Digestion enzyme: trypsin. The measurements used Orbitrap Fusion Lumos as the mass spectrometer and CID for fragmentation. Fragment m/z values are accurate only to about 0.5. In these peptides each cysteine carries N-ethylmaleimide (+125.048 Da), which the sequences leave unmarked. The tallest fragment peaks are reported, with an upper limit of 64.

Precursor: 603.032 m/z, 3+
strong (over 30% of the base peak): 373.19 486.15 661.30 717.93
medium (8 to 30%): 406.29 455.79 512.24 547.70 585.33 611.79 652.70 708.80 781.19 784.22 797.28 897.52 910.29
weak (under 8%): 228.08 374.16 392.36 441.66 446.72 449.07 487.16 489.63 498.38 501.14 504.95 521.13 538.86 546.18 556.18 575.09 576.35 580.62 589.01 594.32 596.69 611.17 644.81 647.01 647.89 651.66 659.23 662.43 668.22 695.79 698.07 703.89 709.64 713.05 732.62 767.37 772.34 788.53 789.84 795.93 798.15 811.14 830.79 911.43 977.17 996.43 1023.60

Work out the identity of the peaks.
228.08  a2
373.19  y3
374.16  y3 isotope
406.29  b7^2+
449.07  y8^2+
455.79  b8^2+
486.15  y4
487.16  y4 isotope
512.24  b9^2+
547.70  b10^2+
585.33  y5
611.79  b11^2+
652.70  b12-NH3^2+ or b12-H2O^2+
661.30  b12^2+
698.07  b6
708.80  b13-H2O^2+
717.93  b13^2+
784.22  y7
811.14  b7
830.79  b15^2+
897.52  y8
910.29  b8
911.43  b8 isotope
996.43  y9
1023.60  b9

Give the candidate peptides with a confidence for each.
RVTVQNLVIAQVLPEK
How sure: 99%

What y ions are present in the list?
y3, y4, y5, y7, y8 and y9.